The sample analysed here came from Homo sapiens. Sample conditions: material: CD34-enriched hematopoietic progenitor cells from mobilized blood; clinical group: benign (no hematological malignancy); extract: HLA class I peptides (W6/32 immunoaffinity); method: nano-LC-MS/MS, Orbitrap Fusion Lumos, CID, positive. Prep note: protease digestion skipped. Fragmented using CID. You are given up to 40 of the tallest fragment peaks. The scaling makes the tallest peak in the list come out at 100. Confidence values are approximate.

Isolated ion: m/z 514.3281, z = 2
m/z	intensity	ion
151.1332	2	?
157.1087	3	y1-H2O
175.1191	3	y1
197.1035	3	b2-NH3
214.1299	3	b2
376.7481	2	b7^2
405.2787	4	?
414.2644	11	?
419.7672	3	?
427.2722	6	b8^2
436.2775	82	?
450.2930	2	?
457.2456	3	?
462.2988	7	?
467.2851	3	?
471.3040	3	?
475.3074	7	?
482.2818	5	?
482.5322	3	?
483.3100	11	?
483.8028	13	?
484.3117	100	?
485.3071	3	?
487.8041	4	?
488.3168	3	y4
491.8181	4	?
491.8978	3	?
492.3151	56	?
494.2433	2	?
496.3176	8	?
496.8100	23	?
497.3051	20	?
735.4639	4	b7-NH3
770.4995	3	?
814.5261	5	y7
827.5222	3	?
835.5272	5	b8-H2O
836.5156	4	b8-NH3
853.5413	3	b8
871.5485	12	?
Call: GRIGRLVTR [fairly confident, 90%]
Elemental formula: C43H82N18O11
Error: +0.6 ppm
Bonds covered: 4 of 8
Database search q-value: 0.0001
Protein match: Glyceraldehyde-3-phosphate dehydrogenase (GAPDH, P04406)
Residues: 12-20
Organism: Homo sapiens
Neutral mass: 1026.642 Da
Residues the ladder does not order: G1-R2, I3-R5, L6-V7